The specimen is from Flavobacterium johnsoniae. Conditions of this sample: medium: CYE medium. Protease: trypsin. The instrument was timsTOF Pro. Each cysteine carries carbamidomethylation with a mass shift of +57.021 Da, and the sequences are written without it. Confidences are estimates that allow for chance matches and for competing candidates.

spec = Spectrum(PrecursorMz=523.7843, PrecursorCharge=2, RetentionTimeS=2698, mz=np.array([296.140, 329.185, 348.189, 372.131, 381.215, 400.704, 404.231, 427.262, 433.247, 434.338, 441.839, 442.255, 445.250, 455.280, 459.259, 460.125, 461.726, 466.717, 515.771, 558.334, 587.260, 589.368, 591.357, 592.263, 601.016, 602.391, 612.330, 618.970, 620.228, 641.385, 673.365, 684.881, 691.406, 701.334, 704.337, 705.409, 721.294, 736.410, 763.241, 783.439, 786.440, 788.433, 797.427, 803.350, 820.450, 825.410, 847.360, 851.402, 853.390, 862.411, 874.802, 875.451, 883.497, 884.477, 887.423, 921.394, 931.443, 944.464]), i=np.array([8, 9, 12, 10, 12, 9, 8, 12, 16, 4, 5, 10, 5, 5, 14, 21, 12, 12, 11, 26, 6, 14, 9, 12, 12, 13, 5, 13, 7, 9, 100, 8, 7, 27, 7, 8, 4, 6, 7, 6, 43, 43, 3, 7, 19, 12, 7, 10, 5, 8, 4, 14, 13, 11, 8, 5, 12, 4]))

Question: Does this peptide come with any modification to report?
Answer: No modifications to list.

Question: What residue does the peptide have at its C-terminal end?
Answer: The residue is arginine (R).

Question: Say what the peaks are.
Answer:
- 459.259: y4
- 558.334: y5
- 673.365: y6
- 786.440: y7
- 883.497: y8
- 442.255: y8++
- 433.247: y8-H2O++

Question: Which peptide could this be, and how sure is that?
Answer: YPIDVNAVR (confidence 0.99)

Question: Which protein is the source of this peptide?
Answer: Endonuclease/exonuclease/phosphatase domain-containing protein (Fjoh_3412, A5FED8), residues 166 to 174.

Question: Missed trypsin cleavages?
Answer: No.